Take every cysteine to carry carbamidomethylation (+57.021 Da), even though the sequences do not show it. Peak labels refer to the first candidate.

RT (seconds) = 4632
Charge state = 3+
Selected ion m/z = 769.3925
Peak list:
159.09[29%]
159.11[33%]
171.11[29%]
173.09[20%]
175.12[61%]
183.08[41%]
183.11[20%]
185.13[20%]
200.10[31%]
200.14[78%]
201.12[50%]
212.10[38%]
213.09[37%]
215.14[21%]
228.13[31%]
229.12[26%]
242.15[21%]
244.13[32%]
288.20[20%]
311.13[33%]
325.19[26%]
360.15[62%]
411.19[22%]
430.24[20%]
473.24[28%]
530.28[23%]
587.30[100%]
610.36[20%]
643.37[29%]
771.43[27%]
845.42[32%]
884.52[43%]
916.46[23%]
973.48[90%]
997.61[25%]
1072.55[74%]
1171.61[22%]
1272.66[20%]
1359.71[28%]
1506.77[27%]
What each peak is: 200.14 a2 | 228.13 b2 | 325.19 b3 | 587.30 y5
Ranking:
* NLPNLTALVM(+15.99)YGTDSIPEDVK: tentative
Measured neutral mass: 2305.156 Da

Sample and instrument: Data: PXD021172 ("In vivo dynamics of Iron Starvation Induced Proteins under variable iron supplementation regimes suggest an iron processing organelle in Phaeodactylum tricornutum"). The specimen is from Phaeodactylum tricornutum. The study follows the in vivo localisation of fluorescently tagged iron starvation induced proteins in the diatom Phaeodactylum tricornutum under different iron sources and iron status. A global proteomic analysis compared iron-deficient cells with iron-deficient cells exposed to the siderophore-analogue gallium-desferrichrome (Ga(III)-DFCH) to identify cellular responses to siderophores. The sample: material: cells. The protease here was trypsin. Instrument for these spectra: Q Exactive Plus.